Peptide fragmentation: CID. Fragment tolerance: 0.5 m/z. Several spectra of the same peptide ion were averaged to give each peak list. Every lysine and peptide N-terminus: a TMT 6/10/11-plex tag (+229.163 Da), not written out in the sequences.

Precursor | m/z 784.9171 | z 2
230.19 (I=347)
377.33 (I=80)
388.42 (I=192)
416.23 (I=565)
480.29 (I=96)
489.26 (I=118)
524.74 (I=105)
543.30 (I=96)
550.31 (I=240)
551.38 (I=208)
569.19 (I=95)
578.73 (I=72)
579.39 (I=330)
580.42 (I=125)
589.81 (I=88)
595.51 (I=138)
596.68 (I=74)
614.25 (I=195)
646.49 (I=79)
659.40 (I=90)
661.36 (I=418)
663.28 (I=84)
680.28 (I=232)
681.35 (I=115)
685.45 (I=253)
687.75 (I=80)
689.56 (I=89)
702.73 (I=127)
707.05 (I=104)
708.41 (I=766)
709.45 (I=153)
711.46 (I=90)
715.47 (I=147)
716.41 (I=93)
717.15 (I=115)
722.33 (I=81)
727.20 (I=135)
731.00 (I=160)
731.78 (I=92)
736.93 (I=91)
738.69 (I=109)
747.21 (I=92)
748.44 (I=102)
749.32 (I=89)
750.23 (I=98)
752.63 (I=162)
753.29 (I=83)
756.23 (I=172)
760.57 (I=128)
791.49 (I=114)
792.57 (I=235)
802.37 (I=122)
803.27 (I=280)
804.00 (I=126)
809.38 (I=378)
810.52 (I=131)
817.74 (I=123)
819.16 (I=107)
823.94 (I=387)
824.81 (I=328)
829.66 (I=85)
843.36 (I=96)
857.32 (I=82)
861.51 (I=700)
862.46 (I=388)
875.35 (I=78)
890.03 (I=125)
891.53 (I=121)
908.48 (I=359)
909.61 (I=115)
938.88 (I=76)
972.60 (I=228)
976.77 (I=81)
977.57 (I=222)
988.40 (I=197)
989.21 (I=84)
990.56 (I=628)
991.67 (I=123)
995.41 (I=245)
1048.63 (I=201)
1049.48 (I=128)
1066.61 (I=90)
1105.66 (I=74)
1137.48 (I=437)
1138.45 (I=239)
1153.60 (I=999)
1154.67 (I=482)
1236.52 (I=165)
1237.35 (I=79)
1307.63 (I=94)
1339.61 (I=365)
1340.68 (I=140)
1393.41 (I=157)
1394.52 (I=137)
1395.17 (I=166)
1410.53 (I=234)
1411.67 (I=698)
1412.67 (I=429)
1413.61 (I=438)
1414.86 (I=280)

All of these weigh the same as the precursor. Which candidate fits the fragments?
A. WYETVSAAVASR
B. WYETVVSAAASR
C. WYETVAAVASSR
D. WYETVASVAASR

Which one? A, WYETVSAAVASR. Number of matched b and y ions: 16 for A, 13 for B, 12 for C and 14 for D.

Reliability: 0.99
Fragment matches: y7 = 661.36; y8 = 760.57; y9 = 861.51; y10 = 990.56; y11 = 1153.60; b1 = 416.23; b2 = 579.39; b3 = 708.41; b4 = 809.38; b5 = 908.48; b7 = 1066.61; b8 = 1137.48; b10 = 1307.63; b4-18 = 791.49; b6-18 = 977.57; b7-18 = 1048.63; a3 = 680.28; b2 iso1 = 580.42; b3 iso1 = 709.45; b4 iso1 = 810.52; y9 iso1 = 862.46; b5 iso1 = 909.61; y10 iso1 = 991.67; b7-18 iso1 = 1049.48; b8 iso1 = 1138.45; y11 iso1 = 1154.67